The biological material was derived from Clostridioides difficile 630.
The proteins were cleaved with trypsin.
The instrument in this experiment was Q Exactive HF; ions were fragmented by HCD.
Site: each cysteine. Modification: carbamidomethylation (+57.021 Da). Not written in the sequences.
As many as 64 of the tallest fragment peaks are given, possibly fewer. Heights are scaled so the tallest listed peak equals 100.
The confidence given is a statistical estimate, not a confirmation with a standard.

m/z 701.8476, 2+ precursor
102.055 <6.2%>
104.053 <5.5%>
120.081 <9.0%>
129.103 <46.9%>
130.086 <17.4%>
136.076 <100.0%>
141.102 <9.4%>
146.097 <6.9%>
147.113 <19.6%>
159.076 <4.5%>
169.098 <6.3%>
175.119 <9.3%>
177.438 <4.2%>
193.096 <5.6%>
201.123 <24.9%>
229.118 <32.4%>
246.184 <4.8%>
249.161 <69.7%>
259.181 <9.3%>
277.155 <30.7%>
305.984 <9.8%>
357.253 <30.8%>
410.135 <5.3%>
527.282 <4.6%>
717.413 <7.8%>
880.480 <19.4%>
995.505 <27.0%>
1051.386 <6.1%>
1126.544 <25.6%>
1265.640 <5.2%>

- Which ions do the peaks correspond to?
  104.053 = Imm-M, 129.103 = y1-H2O, 130.086 = y1-NH3, 136.076 = Imm-Y, 147.113 = y1, 159.076 = internal-SA, 249.161 = a2, 277.155 = b2, 357.253 = y3, 410.135 = internal-YMD, 717.413 = y7, 880.480 = y8, 995.505 = y9, 1126.544 = y10

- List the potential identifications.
  LYMDYSATTPIK - almost certain

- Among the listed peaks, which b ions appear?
  b2.

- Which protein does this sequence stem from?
  Cysteine desulfurase IscS (iscS2, Q18BE4), residues 6 to 17.

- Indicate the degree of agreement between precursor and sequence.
  Taking 701.8498 as the calculated m/z, the error equals -3.1 ppm.